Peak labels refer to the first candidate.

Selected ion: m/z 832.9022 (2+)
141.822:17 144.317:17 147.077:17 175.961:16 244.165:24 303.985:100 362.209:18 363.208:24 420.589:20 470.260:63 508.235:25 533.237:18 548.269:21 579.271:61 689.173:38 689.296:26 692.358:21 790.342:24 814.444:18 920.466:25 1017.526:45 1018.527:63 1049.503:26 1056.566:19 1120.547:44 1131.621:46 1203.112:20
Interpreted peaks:
| m/z | ion |
|---|---|
| 508.235 | y3 |
| 579.271 | y4 |
| 692.358 | y5 |
| 920.466 | y7 |
| 1049.503 | y8 |
| 1120.547 | y9 |
Leading candidate: LSSEQAEDLLAWM(+15.99)R
Match probability: 90%
Runners-up: none
Modified residues: oxidation on M13; Protein's organism: Danio rerio; Neutral mass: 1663.790 Da; Residues whose order the peaks leave open: L1-Q5, D8-L9, W12-R14

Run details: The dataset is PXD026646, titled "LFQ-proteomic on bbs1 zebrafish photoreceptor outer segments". Organism: Danio rerio. The sample: material: photoreceptor outer segments (retina); genotype: bbs1 knockout; time: adult, 5 months; extract: sucrose gradient enriched outer segments. Proteins were subjected to digestion with trypsin. Fragmentation by HCD; spectra measured on Q Exactive HF.